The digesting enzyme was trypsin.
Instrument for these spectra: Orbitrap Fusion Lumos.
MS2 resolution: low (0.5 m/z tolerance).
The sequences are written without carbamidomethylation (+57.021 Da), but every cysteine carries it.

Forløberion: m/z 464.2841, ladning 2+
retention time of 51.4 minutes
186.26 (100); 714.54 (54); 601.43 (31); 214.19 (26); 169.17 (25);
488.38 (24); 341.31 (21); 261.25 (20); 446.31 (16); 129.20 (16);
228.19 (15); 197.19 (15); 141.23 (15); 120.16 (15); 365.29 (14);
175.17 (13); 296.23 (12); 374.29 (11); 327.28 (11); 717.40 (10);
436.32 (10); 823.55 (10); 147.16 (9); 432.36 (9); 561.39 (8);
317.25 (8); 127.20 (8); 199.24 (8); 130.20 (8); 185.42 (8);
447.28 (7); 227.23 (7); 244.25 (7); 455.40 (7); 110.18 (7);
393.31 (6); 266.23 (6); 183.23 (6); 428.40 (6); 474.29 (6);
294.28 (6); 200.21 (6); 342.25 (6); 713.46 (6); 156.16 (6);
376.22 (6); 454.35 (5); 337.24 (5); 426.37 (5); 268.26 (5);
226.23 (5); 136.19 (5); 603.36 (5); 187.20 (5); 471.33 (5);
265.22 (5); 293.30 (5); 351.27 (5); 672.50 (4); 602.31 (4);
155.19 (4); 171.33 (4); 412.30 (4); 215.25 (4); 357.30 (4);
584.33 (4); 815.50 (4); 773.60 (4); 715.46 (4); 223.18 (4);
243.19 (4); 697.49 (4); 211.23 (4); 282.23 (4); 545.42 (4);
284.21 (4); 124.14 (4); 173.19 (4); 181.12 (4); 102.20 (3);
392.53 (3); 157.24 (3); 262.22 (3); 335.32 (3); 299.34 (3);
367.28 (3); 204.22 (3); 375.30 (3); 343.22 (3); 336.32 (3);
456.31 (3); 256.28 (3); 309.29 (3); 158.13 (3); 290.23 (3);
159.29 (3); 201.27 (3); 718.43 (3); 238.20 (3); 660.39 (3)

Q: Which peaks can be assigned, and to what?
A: 147.16 [y1], 261.25 [y2], 374.29 [y3], 488.38 [y4], 601.43 [y5], 714.54 [y6], 214.19 [b2], 327.28 [b3], 129.20 [y1-H2O], 243.19 [y2-H2O], 357.30 [y3-NH3], 471.33 [y4-NH3], 697.49 [y6-NH3], 197.19 [b2-NH3], 309.29 [b3-H2O], 186.26 [a2], 299.34 [a3], 375.30 [y3 iso1], 602.31 [y5 iso1], 715.46 [y6 iso1]

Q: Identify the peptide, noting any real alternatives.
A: NVLLNLNK - secure